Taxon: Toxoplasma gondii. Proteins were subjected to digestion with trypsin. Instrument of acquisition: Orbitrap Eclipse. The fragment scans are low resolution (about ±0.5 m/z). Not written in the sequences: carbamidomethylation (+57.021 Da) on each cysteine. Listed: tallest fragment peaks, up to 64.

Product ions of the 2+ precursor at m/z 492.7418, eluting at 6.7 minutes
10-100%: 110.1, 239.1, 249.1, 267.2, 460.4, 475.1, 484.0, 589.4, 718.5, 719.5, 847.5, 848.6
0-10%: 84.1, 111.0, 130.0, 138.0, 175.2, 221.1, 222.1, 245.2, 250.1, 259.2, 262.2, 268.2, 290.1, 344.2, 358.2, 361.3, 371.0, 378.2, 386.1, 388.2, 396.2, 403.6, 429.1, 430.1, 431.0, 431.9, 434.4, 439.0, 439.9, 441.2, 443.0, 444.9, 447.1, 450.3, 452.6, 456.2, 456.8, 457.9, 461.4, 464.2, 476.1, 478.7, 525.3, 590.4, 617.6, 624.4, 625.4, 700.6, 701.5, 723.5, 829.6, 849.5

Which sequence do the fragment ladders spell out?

The precursor's neutral mass is 983.469 Da, given m/z 492.7418 and charge 2+.

y-ion ladder, read starting at the C-terminus, from H2O plus a proton (19.018):
y1 175.2: +156.2 = R
y2 262.2: +87.0 = S
y3 361.3: +99.1 = V
y4 460.4: +99.1 = V
y5 589.4: +129.0 = E
y6 718.5: +129.1 = E
y7 847.5: +129.0 = E
Gap between the last y ion and the whole peptide (MH+): 137.0 = H

Take a proton (1.007) as the start and read the b series from the N-terminus:
b2 267.2: +266.2 = a mass that would fit E + H
b3 396.2: +129.0 = E
b4 525.3: +129.1 = E
b5 624.4: +99.1 = V
b6 723.5: +99.1 = V
Gap from the last b ion to MH+ - H2O: 243.0 = a mass that would fit D + K/Q, or E + N, or G + W, or R + S

Match = HEEEVVSR, mass (calc.) = 983.467 Da.

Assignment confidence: 0.99
Peak labels: 718.5 is y(6); 847.5 is y(7); 267.2 is b(2); 848.6 is y(7) iso1; 239.1 is a(2); 484.0 is precursor-18(2+); 719.5 is y(6) iso1; 460.4 is y(4); 589.4 is y(5); 249.1 is b(2)-18; 175.2 is y(1); 829.6 is y(7)-18; 461.4 is y(4) iso1; 624.4 is b(5); 378.2 is b(3)-18; 245.2 is y(2)-17; 361.3 is y(3); 262.2 is y(2); 723.5 is b(6); 396.2 is b(3); 525.3 is b(4); 625.4 is b(5) iso1; 590.4 is y(5) iso1